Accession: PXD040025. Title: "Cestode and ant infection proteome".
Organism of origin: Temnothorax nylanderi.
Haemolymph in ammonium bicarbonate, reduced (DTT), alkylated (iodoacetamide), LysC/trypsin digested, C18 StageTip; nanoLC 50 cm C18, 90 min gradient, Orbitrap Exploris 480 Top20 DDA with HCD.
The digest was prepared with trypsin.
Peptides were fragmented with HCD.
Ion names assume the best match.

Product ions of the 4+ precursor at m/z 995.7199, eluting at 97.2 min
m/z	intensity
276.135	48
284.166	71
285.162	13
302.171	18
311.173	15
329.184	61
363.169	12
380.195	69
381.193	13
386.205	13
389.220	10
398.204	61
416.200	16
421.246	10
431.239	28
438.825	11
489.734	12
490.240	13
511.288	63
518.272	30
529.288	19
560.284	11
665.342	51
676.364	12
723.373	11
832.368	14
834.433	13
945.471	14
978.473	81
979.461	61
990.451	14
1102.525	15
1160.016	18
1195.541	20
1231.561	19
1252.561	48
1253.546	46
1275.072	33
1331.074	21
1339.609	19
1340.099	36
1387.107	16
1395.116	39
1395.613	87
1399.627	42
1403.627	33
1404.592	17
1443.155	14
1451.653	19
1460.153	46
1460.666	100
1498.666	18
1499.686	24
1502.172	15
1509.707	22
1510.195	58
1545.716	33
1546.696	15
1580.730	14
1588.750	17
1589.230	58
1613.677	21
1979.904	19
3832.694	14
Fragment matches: [(276.135, "int FQ"), (302.171, "int TSL"), (311.173, "b3-H2O"), (329.184, "b3"), (363.169, "int FQS"), (386.205, "int QSAV"), (389.220, "int LFQ"), (398.204, "b4-H2O"), (431.239, "y3"), (489.734, "y8^2"), (490.240, "y8^2+i"), (511.288, "b5-H2O"), (518.272, "y4"), (529.288, "b5"), (665.342, "y5"), (676.364, "b6"), (945.471, "b9-NH3"), (978.473, "y8"), (1195.541, "y10"), (1231.561, "y22^2"), (1252.561, "y11"), (1275.072, "y23^2"), (1331.074, "y24-NH3^2"), (1339.609, "y24^2"), (1340.099, "y24^2+i"), (1395.116, "y25-NH3^2"), (1395.613, "y25-NH3^2+i"), (1399.627, "y12"), (1403.627, "y25^2"), (1451.653, "y26-NH3^2"), (1460.153, "y26^2"), (1460.666, "y26^2+i"), (1498.666, "y13"), (1509.707, "y27^2"), (1588.750, "y29^2"), (1613.677, "y14")]
Possible identities:
1) [+57.0215]-AVTSLFQSAVIQESGSTTHHEVDVFGGC[+57.0215]PTDFSFHK (prob. 65%)
2) another sequence or form (prob. 35%)